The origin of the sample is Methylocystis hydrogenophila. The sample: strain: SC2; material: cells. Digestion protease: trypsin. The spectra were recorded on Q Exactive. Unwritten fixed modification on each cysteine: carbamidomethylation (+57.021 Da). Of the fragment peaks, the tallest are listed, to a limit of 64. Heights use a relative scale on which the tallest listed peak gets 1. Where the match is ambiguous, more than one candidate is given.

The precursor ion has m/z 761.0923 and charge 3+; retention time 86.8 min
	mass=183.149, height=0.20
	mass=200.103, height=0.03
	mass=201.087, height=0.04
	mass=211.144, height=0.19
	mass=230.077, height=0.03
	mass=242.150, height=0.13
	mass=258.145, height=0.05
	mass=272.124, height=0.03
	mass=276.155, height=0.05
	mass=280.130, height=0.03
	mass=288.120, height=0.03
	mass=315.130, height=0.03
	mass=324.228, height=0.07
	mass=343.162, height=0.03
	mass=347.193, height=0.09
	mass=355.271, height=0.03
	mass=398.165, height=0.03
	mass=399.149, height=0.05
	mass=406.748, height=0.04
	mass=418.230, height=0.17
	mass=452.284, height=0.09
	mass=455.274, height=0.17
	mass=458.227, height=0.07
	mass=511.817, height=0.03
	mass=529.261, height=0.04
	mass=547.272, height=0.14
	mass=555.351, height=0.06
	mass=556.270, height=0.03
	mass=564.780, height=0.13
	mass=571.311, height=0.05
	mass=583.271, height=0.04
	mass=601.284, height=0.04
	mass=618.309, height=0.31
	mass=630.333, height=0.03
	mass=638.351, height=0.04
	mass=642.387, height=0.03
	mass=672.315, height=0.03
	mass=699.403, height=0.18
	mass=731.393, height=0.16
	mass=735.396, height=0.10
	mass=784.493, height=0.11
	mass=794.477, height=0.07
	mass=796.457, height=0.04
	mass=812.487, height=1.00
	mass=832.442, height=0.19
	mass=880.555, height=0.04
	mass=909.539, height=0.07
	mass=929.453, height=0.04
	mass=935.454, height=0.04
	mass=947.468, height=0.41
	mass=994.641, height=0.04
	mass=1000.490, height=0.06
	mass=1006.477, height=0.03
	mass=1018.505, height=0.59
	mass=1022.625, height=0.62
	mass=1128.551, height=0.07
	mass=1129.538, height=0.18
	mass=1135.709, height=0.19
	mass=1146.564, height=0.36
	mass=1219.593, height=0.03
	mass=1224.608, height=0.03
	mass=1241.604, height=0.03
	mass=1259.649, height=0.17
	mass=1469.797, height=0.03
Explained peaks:
int IP-CO 183.149
int QA 200.103
int AE 201.087
int IP 211.144
int IQ 242.150
y(2)-H2O 258.145
int AEA 272.124
y(2) 276.155
int AES 288.120
int QAD 315.130
int IPI 324.228
int AEAA 343.162
y(3) 347.193
b(3) 355.271
b(8)^2 406.748
y(4) 418.230
int PIIQ 452.284
b(9)^2 455.274
b(10)^2 511.817
y(5)-H2O 529.261
y(5) 547.272
b(5) 555.351
y(11)-H2O^2 564.780
y(6)-NH3 601.284
y(6) 618.309
y(12)^2 630.333
int PIIQAD 638.351
b(6) 642.387
b(7) 699.403
y(7) 731.393
y(14)^2 735.396
a(8) 784.493
b(8)-H2O 794.477
b(8) 812.487
y(8) 832.442
b(9) 909.539
y(9)-H2O 929.453
y(9) 947.468
y(10)-H2O 1000.490
y(10) 1018.505
b(10) 1022.625
y(11)-H2O 1128.551
y(11)-NH3 1129.538
b(11) 1135.709
y(11) 1146.564
y(12) 1259.649
y(14) 1469.797
Best candidate: KIIAESGIPIIQADTLAEAAEK
Match probability: 99%
Alternatives: -
Modifications: none
Elemental formula: C101H173N25O34
Calculated mass: 2280.2577 Da
Share of listed intensity explained: 92%
Backbone bonds with an ion: 17 of 21
Protein match: Succinate--CoA ligase [ADP-forming] subunit beta (sucC, A0ABX6EIR5)
Measured neutral mass: 2280.255 Da
Order taken from the database: K1-I3, A4-E5, E21-K22